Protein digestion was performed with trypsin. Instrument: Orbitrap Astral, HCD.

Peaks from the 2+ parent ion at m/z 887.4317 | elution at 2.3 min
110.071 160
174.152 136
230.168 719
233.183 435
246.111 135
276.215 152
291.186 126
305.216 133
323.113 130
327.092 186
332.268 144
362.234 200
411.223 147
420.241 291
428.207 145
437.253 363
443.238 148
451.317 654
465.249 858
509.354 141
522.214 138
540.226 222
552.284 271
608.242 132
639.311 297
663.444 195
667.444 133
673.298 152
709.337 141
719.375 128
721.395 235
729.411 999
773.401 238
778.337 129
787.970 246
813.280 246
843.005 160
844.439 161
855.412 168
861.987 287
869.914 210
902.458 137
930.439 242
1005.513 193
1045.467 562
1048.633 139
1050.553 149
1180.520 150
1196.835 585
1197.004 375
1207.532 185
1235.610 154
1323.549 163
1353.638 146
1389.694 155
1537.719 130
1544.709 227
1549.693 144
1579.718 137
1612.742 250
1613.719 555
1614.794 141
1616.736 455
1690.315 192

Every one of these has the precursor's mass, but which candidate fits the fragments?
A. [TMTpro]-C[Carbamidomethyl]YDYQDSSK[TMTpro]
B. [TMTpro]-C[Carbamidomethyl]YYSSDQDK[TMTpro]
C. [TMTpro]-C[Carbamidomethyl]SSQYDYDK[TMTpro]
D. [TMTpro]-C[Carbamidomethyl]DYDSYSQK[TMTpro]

[TMTpro]-C[Carbamidomethyl]SSQYDYDK[TMTpro], option C. Matched b and y ions stand at 3 for A, 3 for B, 9 for C and 3 for D.

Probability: 99%
Peak identities:
cleaved tag: 305.216
a1: 437.253
y1: 451.317
b1: 465.249
b2: 552.284
b3: 639.311
y3: 729.411
y4: 844.439
b5: 930.439
b6: 1045.467
b8: 1323.549